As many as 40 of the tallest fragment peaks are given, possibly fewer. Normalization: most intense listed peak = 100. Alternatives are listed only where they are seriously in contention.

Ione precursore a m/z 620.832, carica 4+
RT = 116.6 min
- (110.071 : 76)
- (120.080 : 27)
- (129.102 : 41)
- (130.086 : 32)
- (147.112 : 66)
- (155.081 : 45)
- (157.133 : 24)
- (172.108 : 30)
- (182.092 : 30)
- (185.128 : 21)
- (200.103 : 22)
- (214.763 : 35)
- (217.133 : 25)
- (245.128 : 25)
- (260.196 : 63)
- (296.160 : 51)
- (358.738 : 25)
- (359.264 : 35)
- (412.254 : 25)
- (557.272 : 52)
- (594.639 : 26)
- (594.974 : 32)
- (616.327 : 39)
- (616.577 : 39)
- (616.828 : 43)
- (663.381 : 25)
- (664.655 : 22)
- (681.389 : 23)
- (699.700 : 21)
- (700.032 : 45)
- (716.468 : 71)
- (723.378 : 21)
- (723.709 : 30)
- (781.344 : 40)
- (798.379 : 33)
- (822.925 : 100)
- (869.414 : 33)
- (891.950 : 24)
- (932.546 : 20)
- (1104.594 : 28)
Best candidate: unknown
Measured neutral mass: 2479.299 Da

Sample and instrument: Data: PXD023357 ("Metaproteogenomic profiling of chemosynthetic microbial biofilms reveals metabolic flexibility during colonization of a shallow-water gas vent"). Experimental condition: organism: microbial mat metagenome (Epsilon- and Gammaproteobacteria); material: filamentous microbial biofilm; setting: shallow-water marine gas vent, about 3 m depth; extract: total protein, Laemmli buffer and urea, in-gel trypsin digest; method: label-free nanoLC-MS/MS, C18, Q Exactive HF, data-dependent acquisition. Proteins were subjected to digestion with trypsin.